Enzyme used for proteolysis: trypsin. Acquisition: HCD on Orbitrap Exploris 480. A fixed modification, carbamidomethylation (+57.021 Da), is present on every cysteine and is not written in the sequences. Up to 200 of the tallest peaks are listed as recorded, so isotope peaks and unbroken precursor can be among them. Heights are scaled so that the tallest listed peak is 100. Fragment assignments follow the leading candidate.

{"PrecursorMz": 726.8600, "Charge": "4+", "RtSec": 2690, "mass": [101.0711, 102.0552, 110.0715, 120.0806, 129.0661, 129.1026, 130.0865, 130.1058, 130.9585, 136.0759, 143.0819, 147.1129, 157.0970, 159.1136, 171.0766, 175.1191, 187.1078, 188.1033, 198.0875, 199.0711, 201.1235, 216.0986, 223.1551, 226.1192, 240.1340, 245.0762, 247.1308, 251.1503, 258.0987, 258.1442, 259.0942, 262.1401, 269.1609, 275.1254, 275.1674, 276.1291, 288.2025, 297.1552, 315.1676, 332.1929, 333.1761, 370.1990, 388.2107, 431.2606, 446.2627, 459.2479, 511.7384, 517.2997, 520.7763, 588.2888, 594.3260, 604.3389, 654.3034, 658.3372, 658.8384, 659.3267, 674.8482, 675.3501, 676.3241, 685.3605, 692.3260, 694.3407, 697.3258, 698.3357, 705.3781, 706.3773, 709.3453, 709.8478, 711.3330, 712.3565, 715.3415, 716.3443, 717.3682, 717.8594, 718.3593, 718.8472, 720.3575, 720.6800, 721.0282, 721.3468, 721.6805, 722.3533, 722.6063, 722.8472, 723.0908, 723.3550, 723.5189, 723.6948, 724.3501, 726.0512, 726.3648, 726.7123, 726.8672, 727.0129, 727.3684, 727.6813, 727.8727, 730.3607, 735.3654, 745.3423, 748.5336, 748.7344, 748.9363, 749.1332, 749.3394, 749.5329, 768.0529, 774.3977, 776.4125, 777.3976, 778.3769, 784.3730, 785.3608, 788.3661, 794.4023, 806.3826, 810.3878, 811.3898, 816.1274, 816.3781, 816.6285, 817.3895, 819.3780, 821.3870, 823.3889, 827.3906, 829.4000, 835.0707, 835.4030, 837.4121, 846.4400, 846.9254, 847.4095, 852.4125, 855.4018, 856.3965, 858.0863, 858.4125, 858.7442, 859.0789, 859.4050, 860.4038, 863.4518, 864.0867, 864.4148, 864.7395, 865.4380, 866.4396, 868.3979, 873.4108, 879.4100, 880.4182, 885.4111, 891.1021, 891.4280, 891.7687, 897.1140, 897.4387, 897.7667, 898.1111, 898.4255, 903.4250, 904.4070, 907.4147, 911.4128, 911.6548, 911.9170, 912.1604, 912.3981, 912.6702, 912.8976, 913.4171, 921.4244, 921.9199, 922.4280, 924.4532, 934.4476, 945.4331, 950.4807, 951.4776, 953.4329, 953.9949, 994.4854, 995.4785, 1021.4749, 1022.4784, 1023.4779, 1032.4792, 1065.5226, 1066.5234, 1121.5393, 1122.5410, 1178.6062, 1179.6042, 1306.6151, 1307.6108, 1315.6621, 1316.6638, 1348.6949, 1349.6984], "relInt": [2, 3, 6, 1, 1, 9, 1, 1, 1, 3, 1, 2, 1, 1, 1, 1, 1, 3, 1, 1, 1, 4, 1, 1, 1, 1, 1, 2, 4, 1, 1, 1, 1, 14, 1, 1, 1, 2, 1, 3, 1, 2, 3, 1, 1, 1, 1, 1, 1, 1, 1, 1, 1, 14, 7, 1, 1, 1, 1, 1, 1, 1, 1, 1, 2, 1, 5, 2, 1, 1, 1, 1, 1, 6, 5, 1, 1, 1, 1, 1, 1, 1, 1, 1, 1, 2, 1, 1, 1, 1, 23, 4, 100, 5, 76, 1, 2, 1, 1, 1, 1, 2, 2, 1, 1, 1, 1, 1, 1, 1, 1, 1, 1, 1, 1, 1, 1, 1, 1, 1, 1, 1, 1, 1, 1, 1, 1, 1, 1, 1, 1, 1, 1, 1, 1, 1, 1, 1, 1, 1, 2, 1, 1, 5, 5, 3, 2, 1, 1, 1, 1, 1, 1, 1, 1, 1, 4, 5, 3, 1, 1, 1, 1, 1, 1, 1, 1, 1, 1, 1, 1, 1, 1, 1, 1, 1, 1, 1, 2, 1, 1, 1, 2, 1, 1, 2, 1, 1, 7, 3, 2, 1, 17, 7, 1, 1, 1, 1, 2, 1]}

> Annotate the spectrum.
Q immonium: 101.0711
E immonium: 102.0552
H immonium: 110.0715
y1-H2O: 129.1026
y1-NH3: 130.0865
y1-H2O isotope: 130.1058
y1: 147.1129
a2: 188.1033
b2-H2O: 198.0875
b2-NH3: 199.0711
b2: 216.0986
y2: 262.1401
b3-H2O: 297.1552
b3: 315.1676
y3: 333.1761
y4: 446.2627
y5: 517.2997
y6: 604.3389
y14++: 674.8482
y14++ isotope: 675.3501
y7: 705.3781
y7 isotope: 706.3773
prec-NH3++++: 722.6063
y8: 776.4125
b16++: 827.3906
y25+++: 835.0707
y25+++ isotope: 835.4030
y18++: 846.4400
b26+++: 858.0863
y9: 863.4518
y26+++: 864.0867
y26+++ isotope: 864.4148
y27+++: 897.1140
b18-H2O++: 912.3981
b18-H2O++ isotope: 912.8976
b18++: 921.4244
b18++ isotope: 921.9199
b18++ 2nd isotope: 922.4280
y10: 950.4807
y10 isotope: 951.4776
y20++: 953.9949
b20++: 1021.4749
y14: 1348.6949
y14 isotope: 1349.6984

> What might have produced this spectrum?
NTVSSDHQENTGSAKPSTISSATSAIADK 0.90
Likely also present: HHLAEAAEYVGQK, charge 2, m/z 726.87; its peaks: b2 275.1254, y3 332.1929, b3 388.2107, y4 431.2606, b4 459.2479, b5 588.2888, y5 594.3260, b6 659.3267, b7 730.3607, y7 794.4023, b8 859.4050, y8 865.4380, y9 994.4854, b9 1022.4784, y10 1065.5226, b10 1121.5393, y11 1178.6062, b12 1306.6151, y12 1315.6621